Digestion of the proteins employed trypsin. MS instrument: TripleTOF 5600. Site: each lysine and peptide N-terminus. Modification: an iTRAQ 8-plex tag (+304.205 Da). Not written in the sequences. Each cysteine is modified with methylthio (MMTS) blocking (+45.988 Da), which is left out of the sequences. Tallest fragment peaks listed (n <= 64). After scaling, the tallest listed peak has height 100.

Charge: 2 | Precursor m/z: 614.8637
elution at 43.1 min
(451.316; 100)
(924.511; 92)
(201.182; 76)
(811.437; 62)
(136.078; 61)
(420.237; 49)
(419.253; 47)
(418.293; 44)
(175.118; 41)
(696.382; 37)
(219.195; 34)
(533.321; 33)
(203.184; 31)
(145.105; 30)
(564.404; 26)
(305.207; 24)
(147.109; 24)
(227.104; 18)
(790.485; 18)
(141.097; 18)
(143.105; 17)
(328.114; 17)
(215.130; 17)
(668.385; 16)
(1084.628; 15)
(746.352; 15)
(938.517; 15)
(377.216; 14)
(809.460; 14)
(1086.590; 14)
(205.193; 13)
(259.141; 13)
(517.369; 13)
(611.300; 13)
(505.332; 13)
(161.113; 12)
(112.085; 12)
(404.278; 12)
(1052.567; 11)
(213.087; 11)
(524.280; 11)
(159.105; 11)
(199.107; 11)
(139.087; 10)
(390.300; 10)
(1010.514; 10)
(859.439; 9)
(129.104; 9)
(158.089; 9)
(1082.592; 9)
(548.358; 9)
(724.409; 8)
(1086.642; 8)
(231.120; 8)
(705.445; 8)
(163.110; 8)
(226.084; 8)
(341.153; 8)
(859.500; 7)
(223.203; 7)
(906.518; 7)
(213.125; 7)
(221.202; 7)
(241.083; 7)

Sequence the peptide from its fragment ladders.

Precursor record: m/z 614.8637 | charge 2+ | neutral mass 1227.713 Da.

y ions read from the C-terminal end; the starting point is water plus a proton (19.018):
y1 175.118: +156.100 = R
y3 377.216: +202.098 = tentatively T + T
y4 524.280: +147.064 = F
y6 724.409: +200.129 = possibly L/I + S, or T + V (order not shown)
y7 811.437: +87.028 = S
What remains between the final y ion and the whole peptide (MH+)? 417.28 = L/I with the terminal +304.21

b ladder, starting at 1.007 for a proton, read from the N-terminus:
b1 418.293: +417.286 = L/I with the terminal +304.21
b2 505.332: +87.039 = S
b4 705.445: +200.113 = possibly L/I + S, or T + V (order not shown)

So far the sequence reads LS[200.113]F[202.098]R, with masses in place of the unread parts. L = Leu or Ile.

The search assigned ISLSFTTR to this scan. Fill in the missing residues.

Gap 200.113 -> LS (200.116)
Gap 202.098 -> TT (202.095)
Total: 1227.713 Da calculated, 1227.713 Da from the precursor.

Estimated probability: 98%
Assignments: 175.118 is y1 | 377.216 is y3 | 524.280 is y4 | 724.409 is y6 | 811.437 is y7 | 418.293 is b1 | 505.332 is b2 | 705.445 is b4 | 259.141 is y2-NH3 | 390.300 is a1